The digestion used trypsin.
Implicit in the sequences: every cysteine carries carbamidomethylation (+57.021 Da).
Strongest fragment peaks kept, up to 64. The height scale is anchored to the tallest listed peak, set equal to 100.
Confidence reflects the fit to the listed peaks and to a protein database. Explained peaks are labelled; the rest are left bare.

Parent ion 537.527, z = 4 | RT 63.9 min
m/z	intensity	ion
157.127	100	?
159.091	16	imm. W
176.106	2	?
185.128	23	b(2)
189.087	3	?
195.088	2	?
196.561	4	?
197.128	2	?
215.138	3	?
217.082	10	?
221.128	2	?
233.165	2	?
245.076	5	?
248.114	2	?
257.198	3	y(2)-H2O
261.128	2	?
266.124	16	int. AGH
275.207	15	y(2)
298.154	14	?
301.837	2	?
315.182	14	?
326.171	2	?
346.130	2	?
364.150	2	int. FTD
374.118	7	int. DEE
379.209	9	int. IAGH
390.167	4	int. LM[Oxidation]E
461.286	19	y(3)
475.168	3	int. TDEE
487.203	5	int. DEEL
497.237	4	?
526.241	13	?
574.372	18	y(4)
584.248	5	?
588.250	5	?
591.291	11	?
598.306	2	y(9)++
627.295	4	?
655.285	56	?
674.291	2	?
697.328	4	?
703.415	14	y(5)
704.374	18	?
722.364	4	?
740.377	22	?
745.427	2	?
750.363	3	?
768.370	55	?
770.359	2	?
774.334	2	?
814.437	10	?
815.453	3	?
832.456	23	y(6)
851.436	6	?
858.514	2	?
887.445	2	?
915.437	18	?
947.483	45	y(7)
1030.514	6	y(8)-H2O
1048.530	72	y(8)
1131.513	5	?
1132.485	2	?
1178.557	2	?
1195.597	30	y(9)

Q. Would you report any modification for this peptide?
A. Yes. To be listed: oxidation on M7.

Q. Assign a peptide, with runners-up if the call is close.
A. AIAGHLM[Oxidation]ELFTDEELWKK
Confidence: 99%
Other contenders: -

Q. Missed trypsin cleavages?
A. n = 1; after K17.